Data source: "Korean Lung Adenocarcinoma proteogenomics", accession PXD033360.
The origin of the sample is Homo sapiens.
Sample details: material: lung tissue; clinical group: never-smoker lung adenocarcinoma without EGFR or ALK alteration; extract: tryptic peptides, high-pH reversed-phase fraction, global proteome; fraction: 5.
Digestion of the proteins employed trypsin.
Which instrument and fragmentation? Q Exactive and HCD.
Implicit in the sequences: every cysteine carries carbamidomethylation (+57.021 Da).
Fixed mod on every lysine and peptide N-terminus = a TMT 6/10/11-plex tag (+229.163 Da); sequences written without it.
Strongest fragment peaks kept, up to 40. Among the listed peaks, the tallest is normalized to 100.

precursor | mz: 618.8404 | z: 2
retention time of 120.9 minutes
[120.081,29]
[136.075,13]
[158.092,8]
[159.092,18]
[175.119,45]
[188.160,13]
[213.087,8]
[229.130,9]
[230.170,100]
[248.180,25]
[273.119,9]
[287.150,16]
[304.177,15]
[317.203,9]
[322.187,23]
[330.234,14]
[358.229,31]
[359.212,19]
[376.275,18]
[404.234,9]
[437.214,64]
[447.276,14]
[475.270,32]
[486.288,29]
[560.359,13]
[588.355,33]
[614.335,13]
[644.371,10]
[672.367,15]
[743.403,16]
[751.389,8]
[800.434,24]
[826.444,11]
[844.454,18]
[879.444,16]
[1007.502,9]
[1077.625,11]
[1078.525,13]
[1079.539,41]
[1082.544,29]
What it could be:
- QQWATFAR, 99%
Formula: C54[13C]4H86N15[15N]O14; Calculated mass: 1235.6614 Da; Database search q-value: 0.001; Protein match: Large ribosomal subunit protein uL13m (MRPL13, Q9BYD1); Protein positions: 9-16; Observed mass: 1235.666 Da; Order not fixed by the main ion series: F6-A7
Peak assignments:
[120.081,29] [immonium F]
[136.075,13] [none]
[158.092,8] [y1-NH3]
[159.092,18] [immonium W]
[175.119,45] [y1]
[188.160,13] [none]
[213.087,8] [none]
[229.130,9] [y2-NH3]
[230.170,100] [tag ion]
[248.180,25] [none]
[273.119,9] [none]
[287.150,16] [none]
[304.177,15] [none]
[317.203,9] [none]
[322.187,23] [none]
[330.234,14] [a1]
[358.229,31] [b1]
[359.212,19] [none]
[376.275,18] [none]
[404.234,9] [none]
[437.214,64] [none]
[447.276,14] [none]
[475.270,32] [none]
[486.288,29] [b2]
[560.359,13] [none]
[588.355,33] [none]
[614.335,13] [none]
[644.371,10] [a3]
[672.367,15] [b3]
[743.403,16] [b4]
[751.389,8] [y6]
[800.434,24] [none]
[826.444,11] [b5-H2O]
[844.454,18] [b5]
[879.444,16] [y7]
[1007.502,9] [none]
[1077.625,11] [none]
[1078.525,13] [none]
[1079.539,41] [none]
[1082.544,29] [none]